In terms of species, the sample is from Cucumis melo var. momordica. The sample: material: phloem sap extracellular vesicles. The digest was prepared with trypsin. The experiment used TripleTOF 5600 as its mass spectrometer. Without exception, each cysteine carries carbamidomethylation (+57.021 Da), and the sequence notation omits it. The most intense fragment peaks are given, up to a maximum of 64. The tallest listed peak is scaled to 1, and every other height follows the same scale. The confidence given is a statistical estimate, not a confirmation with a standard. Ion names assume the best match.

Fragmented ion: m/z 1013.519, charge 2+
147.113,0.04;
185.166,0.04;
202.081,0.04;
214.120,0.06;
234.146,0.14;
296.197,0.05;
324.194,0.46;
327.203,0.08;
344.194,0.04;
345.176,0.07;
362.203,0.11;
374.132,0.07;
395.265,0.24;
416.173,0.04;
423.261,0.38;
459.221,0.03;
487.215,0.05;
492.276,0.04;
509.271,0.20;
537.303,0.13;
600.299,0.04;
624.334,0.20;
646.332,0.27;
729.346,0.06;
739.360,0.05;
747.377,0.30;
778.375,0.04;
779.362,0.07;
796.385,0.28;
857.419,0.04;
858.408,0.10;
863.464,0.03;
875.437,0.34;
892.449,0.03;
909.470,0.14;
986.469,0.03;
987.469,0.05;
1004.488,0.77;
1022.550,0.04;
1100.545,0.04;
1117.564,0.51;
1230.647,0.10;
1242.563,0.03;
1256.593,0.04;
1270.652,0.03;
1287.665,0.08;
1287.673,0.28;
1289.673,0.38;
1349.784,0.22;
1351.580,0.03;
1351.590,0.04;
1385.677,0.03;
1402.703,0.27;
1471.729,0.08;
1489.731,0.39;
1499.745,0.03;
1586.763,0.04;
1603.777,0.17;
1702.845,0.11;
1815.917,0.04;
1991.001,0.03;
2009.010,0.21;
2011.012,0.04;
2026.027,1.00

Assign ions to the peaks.
147.11: y1+; 202.08: internal NS; 214.12: internal VN; 234.15: y2+; 296.20: a3+; 324.19: b3+; 327.20: internal LVN; 344.19: y3-H2O+; 345.18: y3-NH3+; 362.20: y3+; 374.13: internal NSDG; 395.27: a4+; 423.26: b4+; 509.27: y4+; 537.30: b5+; 624.33: b6+; 646.33: y5+; 739.36: b7+; 747.38: y6+; 778.38: b8-H2O+; 779.36: b8-NH3+; 796.39: b8+; 857.42: y7-H2O+; 858.41: y7-NH3+; 875.44: y7+; 892.45: b9-NH3+; 909.47: b9+; 986.47: y8-H2O+; 1004.49: y8+; 1022.55: b10+; 1100.55: y9-NH3+; 1117.56: y9+; 1230.65: y10+; 1270.65: y11-NH3+; 1287.67: y11+; 1385.68: y12-NH3+; 1402.70: y12+; 1471.73: y13-H2O+; 1489.73: y13+; 1499.75: b14-H2O+; 1586.76: y14-NH3+; 1603.78: y14+; 1702.85: y15+; 1815.92: y16+; 2026.03: p+

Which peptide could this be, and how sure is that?
1) [-17.0265]-QVLVNSDGLLEQTHFQSK: 0.99

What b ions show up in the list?
b3, b4, b5, b6, b7, b8, b9 and b10.

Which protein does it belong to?
Lipoxygenase (E6C27_scaffold385G00600, A0A5A7U185), residues 585 to 602; the same sequence is also encoded elsewhere (other genes: 5).

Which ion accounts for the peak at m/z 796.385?
m/z 796.385 is due to b8+, that is, the first 8 residues (QVLVNSDG), charge 1+.